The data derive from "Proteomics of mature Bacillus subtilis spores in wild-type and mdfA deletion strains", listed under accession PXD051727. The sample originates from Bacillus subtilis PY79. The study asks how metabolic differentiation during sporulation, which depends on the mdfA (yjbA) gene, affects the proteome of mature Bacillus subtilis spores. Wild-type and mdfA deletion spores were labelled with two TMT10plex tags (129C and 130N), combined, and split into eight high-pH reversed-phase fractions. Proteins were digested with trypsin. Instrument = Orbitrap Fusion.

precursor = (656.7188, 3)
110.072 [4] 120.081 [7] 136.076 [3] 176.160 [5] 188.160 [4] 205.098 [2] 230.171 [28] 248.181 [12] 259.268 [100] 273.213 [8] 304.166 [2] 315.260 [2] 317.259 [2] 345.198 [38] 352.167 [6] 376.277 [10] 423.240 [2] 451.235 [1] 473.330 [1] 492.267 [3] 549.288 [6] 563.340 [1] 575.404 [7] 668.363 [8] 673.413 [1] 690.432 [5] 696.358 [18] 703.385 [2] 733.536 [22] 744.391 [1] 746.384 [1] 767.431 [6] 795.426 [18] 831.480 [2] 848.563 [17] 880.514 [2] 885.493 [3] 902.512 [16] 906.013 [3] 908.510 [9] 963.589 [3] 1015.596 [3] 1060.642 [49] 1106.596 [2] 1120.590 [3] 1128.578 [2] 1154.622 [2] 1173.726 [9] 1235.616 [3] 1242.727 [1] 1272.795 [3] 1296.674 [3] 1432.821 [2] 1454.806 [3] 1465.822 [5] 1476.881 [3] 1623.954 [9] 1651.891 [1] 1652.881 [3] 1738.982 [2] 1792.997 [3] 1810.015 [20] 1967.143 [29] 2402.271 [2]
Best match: [+229.1629]-N[+0.9840]FGFVIPDDK[+229.1629]K[+229.1629] (confidence 0.99)
Precursor error: +0.5 ppm | Bond coverage: 10 of 10 | Species: Bacillus subtilis | Neutral mass: 1967.135 Da | Order not shown by the fragments: none
Annotation:
110.072 [4](none) 120.081 [7](imm. F) 136.076 [3](none) 176.160 [5](none) 188.160 [4](none) 205.098 [2](FG internal) 230.171 [28](tag ion) 248.181 [12](none) 259.268 [100](none) 273.213 [8](none) 304.166 [2](GFV internal) 315.260 [2](none) 317.259 [2](none) 345.198 [38](b1) 352.167 [6](FGF internal) 376.277 [10](y1) 423.240 [2](none) 451.235 [1](FGFV internal) 473.330 [1](none) 492.267 [3](b2) 549.288 [6](b3) 563.340 [1](none) 575.404 [7](none) 668.363 [8](a4) 673.413 [1](none) 690.432 [5](none) 696.358 [18](b4) 703.385 [2](none) 733.536 [22](y2) 744.391 [1](none) 746.384 [1](none) 767.431 [6](a5) 795.426 [18](b5) 831.480 [2](none) 848.563 [17](y3) 880.514 [2](a6) 885.493 [3](none) 902.512 [16](none) 906.013 [3](none) 908.510 [9](b6) 963.589 [3](y4) 1015.596 [3](none) 1060.642 [49](y5) 1106.596 [2](none) 1120.590 [3](b8) 1128.578 [2](none) 1154.622 [2](none) 1173.726 [9](y6) 1235.616 [3](b9) 1242.727 [1](none) 1272.795 [3](y7) 1296.674 [3](none) 1432.821 [2](none) 1454.806 [3](none) 1465.822 [5](none) 1476.881 [3](y9) 1623.954 [9](y10) 1651.891 [1](none) 1652.881 [3](none) 1738.982 [2](none) 1792.997 [3](none) 1810.015 [20](none) 1967.143 [29](none) 2402.271 [2](none)